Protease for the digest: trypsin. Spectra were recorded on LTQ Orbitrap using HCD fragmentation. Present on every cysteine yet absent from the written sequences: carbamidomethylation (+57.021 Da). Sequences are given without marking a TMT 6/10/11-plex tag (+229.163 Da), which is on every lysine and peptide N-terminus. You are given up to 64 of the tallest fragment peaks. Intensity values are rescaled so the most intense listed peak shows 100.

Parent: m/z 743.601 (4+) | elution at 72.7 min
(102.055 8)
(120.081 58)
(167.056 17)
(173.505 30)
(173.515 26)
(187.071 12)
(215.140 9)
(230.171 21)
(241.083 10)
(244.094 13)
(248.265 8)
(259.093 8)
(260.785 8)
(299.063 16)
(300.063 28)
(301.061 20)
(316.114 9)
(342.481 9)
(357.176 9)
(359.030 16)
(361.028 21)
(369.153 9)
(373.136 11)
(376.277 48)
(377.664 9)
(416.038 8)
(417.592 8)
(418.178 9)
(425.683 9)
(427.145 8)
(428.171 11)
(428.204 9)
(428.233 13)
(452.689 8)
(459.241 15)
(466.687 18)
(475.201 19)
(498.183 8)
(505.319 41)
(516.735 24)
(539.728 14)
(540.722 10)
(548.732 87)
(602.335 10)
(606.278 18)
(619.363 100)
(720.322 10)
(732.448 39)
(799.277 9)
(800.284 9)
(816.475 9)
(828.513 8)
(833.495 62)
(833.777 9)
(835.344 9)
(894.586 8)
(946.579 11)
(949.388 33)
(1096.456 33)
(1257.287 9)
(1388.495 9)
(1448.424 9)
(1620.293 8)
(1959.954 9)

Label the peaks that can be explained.
376.277: y1
505.319: y2
619.363: y3
732.448: y4
833.495: y5
946.579: y6
459.241: b2
606.278: b3
720.322: b4
835.344: b5
949.388: b6
1096.456: b7
602.335: y3-NH3
816.475: y5-NH3
187.071: int. EG
215.140: int. LT
241.083: int. EE-H2O
244.094: int. EN
259.093: int. EE
316.114: int. EGE
357.176: int. NEL
373.136: int. EEN
102.055: imm. E
120.081: imm. F
230.171: whole tag

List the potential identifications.
DNM[Oxidation]NDNFLEGEEENELTLNEK (very high, 99%)

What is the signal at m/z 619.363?
Identity of m/z 619.363: y3 - the last 3 residues (NEK), charge 1+.

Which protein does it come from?
Secretogranin-1 (CHGB, P05060), residues 540 to 560.

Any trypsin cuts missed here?
Zero.

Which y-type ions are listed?
y1, y2, y3, y4, y5 and y6.